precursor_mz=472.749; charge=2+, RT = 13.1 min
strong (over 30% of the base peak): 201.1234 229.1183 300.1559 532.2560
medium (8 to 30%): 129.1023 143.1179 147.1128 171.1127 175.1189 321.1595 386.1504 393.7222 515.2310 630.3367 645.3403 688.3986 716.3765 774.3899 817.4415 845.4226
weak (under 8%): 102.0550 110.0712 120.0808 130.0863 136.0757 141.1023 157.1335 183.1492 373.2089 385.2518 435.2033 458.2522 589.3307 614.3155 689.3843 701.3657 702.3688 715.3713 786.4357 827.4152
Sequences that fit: {"VEAIPNC[+71.0371]K": "90%"}
Mods: propionamide on C7
Monoisotopic mass: 943.4797 Da
Cleavages seen: 7 of 7
From protein: Neutral amino acid transporter A (SLC1A4, P43007)
Protein positions: 494-501
Species: Homo sapiens
Precursor neutral mass: 943.483 Da
Assigned peaks:
102.0550	imm. E
129.1023	y1-18
130.0863	y1-17
147.1128	y1
201.1234	a2
229.1183	b2
300.1559	b3
321.1595	y2
386.1504	int(PNC[+71.0371])
435.2033	y3
515.2310	y4-17
532.2560	y4
645.3403	y5
716.3765	y6
827.4152	y7-18
845.4226	y7

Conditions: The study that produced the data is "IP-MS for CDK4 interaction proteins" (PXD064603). The sample was sourced from Homo sapiens. The sample: strain: HEK-293T; material: cells; genotype: Flag-CDK4 overexpression; treatment: anti-Flag immunoprecipitation; time: 48 h after transfection; extract: Flag M2-agarose pull-down, SDS-PAGE. Enzymatic digestion was performed using trypsin. Spectra from Orbitrap Fusion Lumos, fragmentation method HCD.